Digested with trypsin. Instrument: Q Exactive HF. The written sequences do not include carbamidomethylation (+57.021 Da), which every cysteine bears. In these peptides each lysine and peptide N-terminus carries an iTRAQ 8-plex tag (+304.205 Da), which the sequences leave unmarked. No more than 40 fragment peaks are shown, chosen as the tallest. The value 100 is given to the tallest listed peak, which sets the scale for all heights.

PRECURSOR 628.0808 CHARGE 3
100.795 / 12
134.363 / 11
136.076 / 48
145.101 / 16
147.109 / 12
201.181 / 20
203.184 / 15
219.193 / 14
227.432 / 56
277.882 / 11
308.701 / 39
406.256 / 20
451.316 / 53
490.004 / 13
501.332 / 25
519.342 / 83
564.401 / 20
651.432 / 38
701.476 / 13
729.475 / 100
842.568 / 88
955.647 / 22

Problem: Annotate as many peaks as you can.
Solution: [(451.316, "y1 +K"), (564.401, "y2 +I"), (651.432, "y3 +S"), (406.256, "b1 +T"), (519.342, "b2 +L"), (729.475, "b4 +PI"), (842.568, "b5 +L"), (955.647, "b6 +L"), (501.332, "b2-H2O"), (136.076, "Y immonium")]

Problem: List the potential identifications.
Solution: TLPILLLYSIK [0.99]

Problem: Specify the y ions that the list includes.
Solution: y1, y2 and y3.

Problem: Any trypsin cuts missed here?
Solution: The peptide contains none.

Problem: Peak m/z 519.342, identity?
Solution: Assignment for m/z 519.342: b2, i.e. the first 2 residues (TL), charge 1+.

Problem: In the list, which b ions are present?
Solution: b1, b2, b4, b5 and b6.